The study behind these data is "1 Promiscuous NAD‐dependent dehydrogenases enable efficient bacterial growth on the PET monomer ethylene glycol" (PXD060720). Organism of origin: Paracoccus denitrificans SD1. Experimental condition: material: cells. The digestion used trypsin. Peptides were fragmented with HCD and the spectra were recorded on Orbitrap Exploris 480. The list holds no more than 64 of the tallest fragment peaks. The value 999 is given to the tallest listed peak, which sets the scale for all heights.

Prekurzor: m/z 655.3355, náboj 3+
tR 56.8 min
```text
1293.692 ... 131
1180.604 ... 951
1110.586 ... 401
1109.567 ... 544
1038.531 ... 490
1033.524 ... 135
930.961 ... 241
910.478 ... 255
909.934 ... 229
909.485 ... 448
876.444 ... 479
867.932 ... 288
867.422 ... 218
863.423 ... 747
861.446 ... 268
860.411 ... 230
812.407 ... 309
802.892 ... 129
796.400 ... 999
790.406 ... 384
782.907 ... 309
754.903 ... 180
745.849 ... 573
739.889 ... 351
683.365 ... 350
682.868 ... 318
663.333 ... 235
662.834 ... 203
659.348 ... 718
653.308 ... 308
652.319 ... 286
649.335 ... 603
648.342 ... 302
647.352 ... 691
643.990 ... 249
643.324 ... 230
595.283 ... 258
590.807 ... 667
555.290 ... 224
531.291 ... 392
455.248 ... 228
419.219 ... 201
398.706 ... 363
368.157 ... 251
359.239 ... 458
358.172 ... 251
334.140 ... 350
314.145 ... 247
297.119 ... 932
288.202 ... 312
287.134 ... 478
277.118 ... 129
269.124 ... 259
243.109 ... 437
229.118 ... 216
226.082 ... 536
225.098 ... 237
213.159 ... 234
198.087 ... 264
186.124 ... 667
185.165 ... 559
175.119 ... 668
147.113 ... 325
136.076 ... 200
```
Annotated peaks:
175.119  y1+ +R
359.239  y3+ +LA
531.291  y5+ +GD
659.348  y6+ +Q
796.400  y7+ +H
398.706  y7++
909.485  y8+ +L
455.248  y8++
1038.531  y9+ +E
1109.567  y10+ +A
555.290  y10++
1180.604  y11+ +A
590.807  y11++
1293.692  y12+ +I
647.352  y12++
682.868  y13++ +A
739.889  y14++ +N
790.406  y15++ +T
861.446  y17++ +AA
243.109  b2+ +QN
314.145  b3+ +A
225.098  b2-H2O+
226.082  b2-NH3+
297.119  b3-NH3+
368.157  b4-NH3+
653.308  b7-H2O+
649.335  parent-H2O+++
229.118  int DL
269.124  int ATN-H2O
287.134  int ATN
358.172  int NAAT
683.365  y13++ isotope
Possible sequences:
- QNAATNAIAAELHQGDLAR, 99%
Modifications: none | Chemical formula: C81H134N28O29 | Calculated mass: 1962.9872 Da | Precursor mass error: -1.3 ppm | Bonds covered: 15 of 18 | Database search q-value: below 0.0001 | Species: Paracoccus denitrificans | Order taken from the database: Q1-N2, G15-D16, L17-A18